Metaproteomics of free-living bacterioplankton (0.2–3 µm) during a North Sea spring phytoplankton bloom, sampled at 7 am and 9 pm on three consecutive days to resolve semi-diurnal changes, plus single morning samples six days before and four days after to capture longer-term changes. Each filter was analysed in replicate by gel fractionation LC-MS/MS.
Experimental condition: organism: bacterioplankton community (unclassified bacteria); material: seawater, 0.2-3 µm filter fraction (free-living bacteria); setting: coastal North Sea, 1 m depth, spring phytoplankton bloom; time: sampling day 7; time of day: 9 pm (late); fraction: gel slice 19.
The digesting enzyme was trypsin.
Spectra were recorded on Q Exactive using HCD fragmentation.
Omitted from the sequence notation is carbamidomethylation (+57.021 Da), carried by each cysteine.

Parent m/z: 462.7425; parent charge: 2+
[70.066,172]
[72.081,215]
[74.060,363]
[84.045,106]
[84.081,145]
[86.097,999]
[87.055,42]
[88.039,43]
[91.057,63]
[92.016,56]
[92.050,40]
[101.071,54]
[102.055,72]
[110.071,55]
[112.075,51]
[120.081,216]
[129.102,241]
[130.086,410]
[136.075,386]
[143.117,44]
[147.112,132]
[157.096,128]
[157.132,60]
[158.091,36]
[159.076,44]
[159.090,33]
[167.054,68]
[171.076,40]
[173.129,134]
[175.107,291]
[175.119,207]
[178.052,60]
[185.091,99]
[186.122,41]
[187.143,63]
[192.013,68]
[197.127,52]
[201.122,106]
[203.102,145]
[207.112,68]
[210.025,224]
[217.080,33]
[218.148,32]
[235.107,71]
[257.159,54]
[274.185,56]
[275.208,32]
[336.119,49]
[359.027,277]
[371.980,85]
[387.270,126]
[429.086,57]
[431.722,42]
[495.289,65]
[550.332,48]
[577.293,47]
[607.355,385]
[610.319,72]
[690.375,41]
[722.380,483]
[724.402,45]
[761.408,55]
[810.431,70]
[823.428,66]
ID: TTDGYIVR
Probability correct: 99%
Modified residues: none | Explained intensity: 50% | Bonds covered: 7 of 7 | Stretches of unproven order: none
Annotated peaks: 72.08 immonium V, 74.06 a1, 86.10 immonium L/I, 88.04 immonium D, 136.08 immonium Y, 158.09 y1-NH3, 175.11 a2, 175.12 y1, 185.09 b2-H2O, 203.10 b2, 217.08 int TD, 257.16 y2-NH3, 274.19 y2, 336.12 int DGY, 387.27 y3, 550.33 y4, 607.36 y5, 722.38 y6, 823.43 y7